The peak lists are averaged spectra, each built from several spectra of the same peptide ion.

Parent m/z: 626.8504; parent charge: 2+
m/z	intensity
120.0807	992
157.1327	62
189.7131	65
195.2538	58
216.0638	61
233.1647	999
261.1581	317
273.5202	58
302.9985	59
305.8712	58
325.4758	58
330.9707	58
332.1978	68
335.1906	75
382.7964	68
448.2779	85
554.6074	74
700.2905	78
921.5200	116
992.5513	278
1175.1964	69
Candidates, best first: {"FLAKENFAVLT": "60%"}
Assignments:
120.0807	992	imm F
157.1327	62	?
189.7131	65	?
195.2538	58	?
216.0638	61	?
233.1647	999	a2
261.1581	317	b2
273.5202	58	?
302.9985	59	?
305.8712	58	?
325.4758	58	?
330.9707	58	?
332.1978	68	b3
335.1906	75	?
382.7964	68	?
448.2779	85	?
554.6074	74	?
700.2905	78	?
921.5200	116	y8
992.5513	278	y9
1175.1964	69	?

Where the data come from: Organism of origin: Mus musculus. Fragmentation by HCD.